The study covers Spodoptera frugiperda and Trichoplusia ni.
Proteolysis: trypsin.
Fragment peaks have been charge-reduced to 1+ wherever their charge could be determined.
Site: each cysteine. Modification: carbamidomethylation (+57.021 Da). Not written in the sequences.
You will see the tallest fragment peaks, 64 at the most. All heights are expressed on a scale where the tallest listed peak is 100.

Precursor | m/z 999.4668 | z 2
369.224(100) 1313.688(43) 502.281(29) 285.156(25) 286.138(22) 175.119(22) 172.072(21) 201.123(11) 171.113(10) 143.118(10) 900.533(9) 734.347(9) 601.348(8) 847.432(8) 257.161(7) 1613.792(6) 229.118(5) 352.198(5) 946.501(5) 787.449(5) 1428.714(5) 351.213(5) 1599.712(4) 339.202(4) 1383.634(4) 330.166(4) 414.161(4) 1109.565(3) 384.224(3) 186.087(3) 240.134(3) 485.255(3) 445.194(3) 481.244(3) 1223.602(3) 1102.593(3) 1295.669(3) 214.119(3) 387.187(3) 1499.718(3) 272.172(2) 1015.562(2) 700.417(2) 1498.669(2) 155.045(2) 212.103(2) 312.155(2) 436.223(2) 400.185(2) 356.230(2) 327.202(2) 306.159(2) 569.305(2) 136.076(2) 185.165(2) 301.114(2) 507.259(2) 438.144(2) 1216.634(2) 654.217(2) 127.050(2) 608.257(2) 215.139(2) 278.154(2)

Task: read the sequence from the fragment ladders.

Neutral precursor mass: 1996.919 Da, from m/z 999.4668 at charge 2+.

Starting from water plus a proton (19.018), the y series reads from the C-terminus:
y1 175.119: +156.101 = R
y2 272.172: +97.053 = P
y3 369.224: +97.052 = P
y(n) 734.347: +365.123 = an unassigned stretch
y(n) 847.432: +113.085 = L/I
y(n) 946.501: +99.069 = V
y(n) 1109.565: +163.064 = Y
y(n) 1223.602: +114.037 = N
y(n) 1383.634: +160.032 = C(+57.02)
y(n) 1498.669: +115.035 = D
y(n) 1599.712: +101.043 = T
Last y -> MH+ (whole peptide): 398.21 = an unassigned stretch

b ions in order from the N-terminus, measured from a proton (1.007):
b2 171.113: +170.106 = tentatively A + V, or G + L/I, order unknown
b3 286.138: +115.025 = D

The complement of y 1599.712 lies 113.08 from b 286.138: L/I

The steps fix [170.106]DLTDCNYVL[365.123]PPR, where a mass stands for residues that they leave open. Read L as L or I.

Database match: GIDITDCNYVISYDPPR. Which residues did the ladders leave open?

The gap of 170.106 is GI, calculated 170.106.
The gap of 365.123 is SYD, calculated 365.122.
Calculated mass 1996.920 Da; observed 1996.919 Da.

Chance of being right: 99%
Fragment annotation:
- immonium Y, 136.076
- a2, 143.118
- b2, 171.113
- y1, 175.119
- internal-IS, 201.123
- internal-IT, 215.139
- internal-ID, 229.118
- y2, 272.172
- b3, 286.138
- internal-DIT-18, 312.155
- internal-DIT, 330.166
- y3-18, 351.213
- y3-17, 352.198
- y3, 369.224
- internal-CNY, 438.144
- internal-DITD, 445.194
- y6, 734.347
- y7, 847.432
- y8, 946.501
- y9, 1109.565
- y10, 1223.602
- y11, 1383.634
- y12, 1498.669
- y13, 1599.712